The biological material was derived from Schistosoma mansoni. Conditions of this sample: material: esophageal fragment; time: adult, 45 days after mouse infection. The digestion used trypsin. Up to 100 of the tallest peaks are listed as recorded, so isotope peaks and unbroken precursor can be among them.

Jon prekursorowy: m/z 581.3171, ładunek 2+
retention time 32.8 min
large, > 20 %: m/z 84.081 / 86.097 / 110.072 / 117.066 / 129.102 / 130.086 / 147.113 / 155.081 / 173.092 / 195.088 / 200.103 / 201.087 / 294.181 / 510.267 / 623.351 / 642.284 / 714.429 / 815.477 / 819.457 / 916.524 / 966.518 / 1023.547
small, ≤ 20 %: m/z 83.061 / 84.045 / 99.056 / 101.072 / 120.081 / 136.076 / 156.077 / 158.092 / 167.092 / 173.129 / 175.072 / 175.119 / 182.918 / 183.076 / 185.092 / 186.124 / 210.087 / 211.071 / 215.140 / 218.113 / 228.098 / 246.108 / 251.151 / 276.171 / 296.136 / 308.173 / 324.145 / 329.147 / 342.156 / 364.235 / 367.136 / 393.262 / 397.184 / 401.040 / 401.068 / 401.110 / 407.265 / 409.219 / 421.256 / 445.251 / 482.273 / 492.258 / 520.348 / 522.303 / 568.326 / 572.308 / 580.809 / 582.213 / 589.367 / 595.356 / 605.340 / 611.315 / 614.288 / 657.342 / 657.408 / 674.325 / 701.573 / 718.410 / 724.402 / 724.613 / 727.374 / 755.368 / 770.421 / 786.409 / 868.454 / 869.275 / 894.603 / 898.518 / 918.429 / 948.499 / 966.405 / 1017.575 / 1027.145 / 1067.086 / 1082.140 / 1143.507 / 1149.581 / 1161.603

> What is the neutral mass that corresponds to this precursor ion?
Neutral mass = 2 × (m/z − 1.00728) = 1160.620 Da.

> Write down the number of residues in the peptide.
10 residues long.

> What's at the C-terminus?
K (lysine).

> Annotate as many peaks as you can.
y1	147.113
y2	294.181
y3	407.265
y4	520.348
y5	657.408
y6	714.429
y7	815.477
y8	916.524
y9	1017.575
b2	246.108
b6	642.284
b7	755.368
b8	868.454
y1-H2O	129.102
y1-NH3	130.086
y2-H2O	276.171
y8-H2O	898.518
b2-H2O	228.098
b3-H2O	329.147
a1	117.066
a2	218.113
a6	614.288
a7	727.374
precursor-H2O++	572.308
GH-CO internal	167.092
GH internal	195.088
HL internal	251.151
TGH internal	296.136
GHL internal	308.173
HLI internal	364.235
TTGH internal	397.184
TGHL internal	409.219
GHLI internal	421.256
immonium K-NH3	84.081
immonium L/I	86.097
immonium H	110.072
immonium F	120.081

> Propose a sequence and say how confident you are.
[Carbamidomethyl]-STTTGHLIFK (prob. 85%)